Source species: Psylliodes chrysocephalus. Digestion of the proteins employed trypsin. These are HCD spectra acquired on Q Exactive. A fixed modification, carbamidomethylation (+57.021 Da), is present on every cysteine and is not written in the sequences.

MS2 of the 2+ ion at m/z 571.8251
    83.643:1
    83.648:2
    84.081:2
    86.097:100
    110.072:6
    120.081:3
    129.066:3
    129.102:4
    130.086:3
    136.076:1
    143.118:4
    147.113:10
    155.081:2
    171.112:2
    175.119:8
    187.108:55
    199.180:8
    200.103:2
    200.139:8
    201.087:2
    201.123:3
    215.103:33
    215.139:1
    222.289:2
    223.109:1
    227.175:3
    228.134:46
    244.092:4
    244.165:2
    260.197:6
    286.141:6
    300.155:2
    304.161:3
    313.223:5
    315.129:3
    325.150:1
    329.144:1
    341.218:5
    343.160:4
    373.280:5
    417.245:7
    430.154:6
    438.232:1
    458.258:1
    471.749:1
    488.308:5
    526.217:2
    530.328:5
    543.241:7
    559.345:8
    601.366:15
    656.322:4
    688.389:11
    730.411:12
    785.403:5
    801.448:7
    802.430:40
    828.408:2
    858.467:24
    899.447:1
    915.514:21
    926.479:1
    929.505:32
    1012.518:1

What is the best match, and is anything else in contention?
GGIINEADLLK
Chance of being right: 99%

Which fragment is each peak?
84.081 → immonium K-NH3
86.097 → immonium L/I
129.102 → y1-H2O
130.086 → y1-NH3
143.118 → int(GI-CO)
147.113 → y1
171.112 → int(GI)
199.180 → int(II-CO)
200.139 → a3
201.087 → int(EA)
227.175 → int(II)
228.134 → b3
244.092 → int(NE)
260.197 → y2
300.155 → int(ADL)
313.223 → a4
315.129 → int(NEA)
341.218 → b4
373.280 → y3
430.154 → int(NEAD)
438.232 → b5-NH3
458.258 → y8 2+
488.308 → y4
559.345 → y5
688.389 → y6
785.403 → y7-NH3
802.430 → y7
915.514 → y8